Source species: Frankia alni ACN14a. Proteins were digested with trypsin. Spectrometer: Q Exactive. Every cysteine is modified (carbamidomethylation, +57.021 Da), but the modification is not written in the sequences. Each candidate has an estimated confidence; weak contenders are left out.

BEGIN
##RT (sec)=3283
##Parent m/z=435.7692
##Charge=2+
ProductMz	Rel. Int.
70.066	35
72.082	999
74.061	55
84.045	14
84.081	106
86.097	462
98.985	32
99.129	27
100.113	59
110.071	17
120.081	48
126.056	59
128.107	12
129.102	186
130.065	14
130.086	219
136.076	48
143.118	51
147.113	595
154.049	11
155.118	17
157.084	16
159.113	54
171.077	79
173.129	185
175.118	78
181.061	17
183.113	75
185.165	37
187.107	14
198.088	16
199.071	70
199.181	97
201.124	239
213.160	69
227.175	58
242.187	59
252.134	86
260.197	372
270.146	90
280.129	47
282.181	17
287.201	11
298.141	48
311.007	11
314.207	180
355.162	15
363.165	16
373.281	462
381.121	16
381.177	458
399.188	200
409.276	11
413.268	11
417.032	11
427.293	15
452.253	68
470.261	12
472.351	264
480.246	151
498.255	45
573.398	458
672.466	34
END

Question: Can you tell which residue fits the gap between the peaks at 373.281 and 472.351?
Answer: A difference of 99.070 is observed; it matches valine (V), residue mass 99.068.

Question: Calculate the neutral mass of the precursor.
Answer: 869.524 Da = 2 × (m/z − 1.00728).

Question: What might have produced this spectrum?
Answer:
1. [-17.0265]-QSVTVLLK (almost certain, 99%)

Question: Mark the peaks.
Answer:
| m/z | ion |
|---|---|
| 72.082 | imm V |
| 74.061 | imm T |
| 84.045 | a1+ |
| 84.081 | imm K-NH3 |
| 86.097 | imm L/I |
| 129.102 | y1-H2O+ |
| 130.086 | y1-NH3+ |
| 147.113 | y1+ |
| 159.113 | int. SV-CO |
| 171.077 | a2+ |
| 173.129 | int. VT-CO |
| 181.061 | b2-H2O+ |
| 183.113 | int. VT-H2O |
| 185.165 | int. VL-CO |
| 187.107 | int. SV |
| 199.071 | b2+ |
| 199.181 | int. LL-CO |
| 201.124 | int. VT |
| 213.160 | int. VL |
| 227.175 | int. LL |
| 242.187 | y2-H2O+ |
| 260.197 | y2+ |
| 270.146 | a3+ |
| 280.129 | b3-H2O+ |
| 287.201 | y5++ |
| 298.141 | b3+ |
| 314.207 | int. TVL |
| 373.281 | y3+ |
| 381.177 | b4-H2O+ |
| 399.188 | b4+ |
| 427.293 | int. TVLL |
| 470.261 | a5+ |
| 472.351 | y4+ |
| 480.246 | b5-H2O+ |
| 498.255 | b5+ |
| 573.398 | y5+ |
| 672.466 | y6+ |

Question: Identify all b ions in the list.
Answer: b2, b3, b4 and b5.

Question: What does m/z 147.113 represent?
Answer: m/z 147.113, ion y1+, the last residue (K), charge 1+.

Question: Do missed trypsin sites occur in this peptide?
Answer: Count: 0.

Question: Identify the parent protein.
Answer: DNA-directed RNA polymerase subunit beta (rpoB, Q0RRT0), residues 208 to 215.